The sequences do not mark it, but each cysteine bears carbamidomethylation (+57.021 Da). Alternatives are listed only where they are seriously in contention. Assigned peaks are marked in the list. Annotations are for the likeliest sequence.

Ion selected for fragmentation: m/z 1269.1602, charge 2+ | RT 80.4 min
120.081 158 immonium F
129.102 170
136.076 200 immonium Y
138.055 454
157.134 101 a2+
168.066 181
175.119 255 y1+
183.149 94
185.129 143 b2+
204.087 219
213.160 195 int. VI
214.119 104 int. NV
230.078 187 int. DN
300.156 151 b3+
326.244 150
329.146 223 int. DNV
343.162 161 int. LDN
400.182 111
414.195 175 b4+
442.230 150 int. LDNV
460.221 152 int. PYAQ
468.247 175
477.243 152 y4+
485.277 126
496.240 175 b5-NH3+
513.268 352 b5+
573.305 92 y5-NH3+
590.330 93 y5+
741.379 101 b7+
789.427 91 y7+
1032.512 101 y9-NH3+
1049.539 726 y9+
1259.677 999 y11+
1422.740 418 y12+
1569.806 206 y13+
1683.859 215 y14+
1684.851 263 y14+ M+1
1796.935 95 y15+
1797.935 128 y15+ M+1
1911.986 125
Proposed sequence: ALDNVIDLNFYPIPYAQITNSR, probability 99%
PTMs: none
Mass error: +3.8 ppm
Backbone bonds with an ion: 14 of 21
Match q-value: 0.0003
Protein match: Ribonucleoside-diphosphate reductase (nrdA, Q73QV2)
Position in protein: 602-623
Taxon: Treponema denticola
Observed mass: 2536.306 Da
Residues the ladder does not order: A1-L2, I6-D7, P12-I13, P14-Y15, A16-Q17, T19-S21

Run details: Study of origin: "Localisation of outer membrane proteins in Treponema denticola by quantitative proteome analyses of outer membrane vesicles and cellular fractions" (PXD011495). Sample origin: Treponema denticola ATCC 35405. Conditions of this sample: strain: ATCC 35405. Cleavage enzyme: trypsin. Measured on Q Exactive (HCD).